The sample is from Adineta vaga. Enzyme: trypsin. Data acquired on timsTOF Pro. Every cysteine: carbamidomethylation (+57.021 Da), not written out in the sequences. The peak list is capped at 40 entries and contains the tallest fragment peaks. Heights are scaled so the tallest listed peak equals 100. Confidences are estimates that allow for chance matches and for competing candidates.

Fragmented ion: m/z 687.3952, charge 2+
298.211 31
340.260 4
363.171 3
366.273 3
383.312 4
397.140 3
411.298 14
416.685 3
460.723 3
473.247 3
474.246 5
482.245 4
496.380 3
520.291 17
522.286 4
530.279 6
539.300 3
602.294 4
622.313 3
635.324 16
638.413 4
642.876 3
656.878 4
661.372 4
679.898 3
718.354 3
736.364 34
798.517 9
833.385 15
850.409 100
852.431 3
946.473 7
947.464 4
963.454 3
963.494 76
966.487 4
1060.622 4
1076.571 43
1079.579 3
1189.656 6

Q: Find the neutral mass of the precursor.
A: In daltons, 1372.776, from (m/z − 1.00728) × 2.

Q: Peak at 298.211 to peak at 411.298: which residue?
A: Observed 113.087, residue mass 113.084, matched to leucine or isoleucine (L/I).

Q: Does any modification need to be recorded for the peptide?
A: The answer is no.

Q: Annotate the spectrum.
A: 298.211 [b3] | 340.260 [internal-LLL] | 411.298 [b4] | 473.247 [y8-H2O²⁺] | 482.245 [y8²⁺] | 520.291 [y4] | 530.279 [y9-NH3²⁺] | 635.324 [y5] | 638.413 [b6] | 642.876 [y11-H2O²⁺] | 718.354 [y6-H2O] | 736.364 [y6] | 833.385 [y7-NH3] | 850.409 [y7] | 946.473 [y8-NH3] | 963.494 [y8] | 1076.571 [y9] | 1189.656 [y10]

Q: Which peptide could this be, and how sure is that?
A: ALLLLNTDTLMR
P(correct): 0.99

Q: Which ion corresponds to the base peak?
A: The identity of the m/z 850.409 peak is y7: the last 7 residues (NTDTLMR), charge 1+.